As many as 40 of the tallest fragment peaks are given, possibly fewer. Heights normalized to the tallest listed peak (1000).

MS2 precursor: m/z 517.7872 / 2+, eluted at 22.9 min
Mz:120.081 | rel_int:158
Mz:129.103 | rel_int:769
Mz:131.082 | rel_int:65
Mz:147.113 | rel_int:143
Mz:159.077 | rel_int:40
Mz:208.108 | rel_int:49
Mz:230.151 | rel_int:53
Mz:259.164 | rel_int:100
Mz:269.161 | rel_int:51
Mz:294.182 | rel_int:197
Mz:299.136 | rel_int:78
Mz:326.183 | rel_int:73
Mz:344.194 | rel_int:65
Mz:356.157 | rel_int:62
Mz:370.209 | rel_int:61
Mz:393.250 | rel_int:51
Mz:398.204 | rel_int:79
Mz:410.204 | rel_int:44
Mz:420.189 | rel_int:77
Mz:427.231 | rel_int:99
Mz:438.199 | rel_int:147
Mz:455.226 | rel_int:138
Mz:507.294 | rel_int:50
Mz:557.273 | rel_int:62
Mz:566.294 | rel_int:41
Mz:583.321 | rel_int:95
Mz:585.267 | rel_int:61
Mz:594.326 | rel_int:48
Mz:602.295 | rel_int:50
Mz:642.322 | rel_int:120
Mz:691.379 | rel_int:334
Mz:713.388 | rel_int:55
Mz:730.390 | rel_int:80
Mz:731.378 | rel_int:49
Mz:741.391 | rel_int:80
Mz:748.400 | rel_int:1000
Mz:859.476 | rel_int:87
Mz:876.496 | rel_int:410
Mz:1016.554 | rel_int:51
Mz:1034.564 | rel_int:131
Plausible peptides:
1. GTKGPSNVFK - 99%
Formula: C46H75N13O14; Error: +4.1 ppm; Backbone bonds with an ion: 8 of 9; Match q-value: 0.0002; Protein: Exosome RNA helicase MTR4 (MTREX, P42285); Taxon: Homo sapiens
Identified fragments: 120.08 immonium F | 129.10 y1-H2O | 131.08 a2 | 147.11 y1 | 159.08 b2 | 230.15 int TK | 269.16 b3-H2O | 294.18 y2 | 299.14 int PSN | 326.18 b4-H2O | 344.19 b4 | 356.16 int GPSN | 370.21 int KGPS | 393.25 y3 | 398.20 int PSNV | 507.29 y4 | 594.33 y5 | 642.32 b7 | 691.38 y6 | 730.39 y7-H2O | 731.38 y7-NH3 | 741.39 b8 | 748.40 y7 | 859.48 y8-NH3 | 876.50 y8 | 1034.56 prec

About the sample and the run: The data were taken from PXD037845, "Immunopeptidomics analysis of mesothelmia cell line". The sample was sourced from Homo sapiens. The spectra come from peptides that were not subjected to protease digestion. Analysis was carried out on Orbitrap Fusion.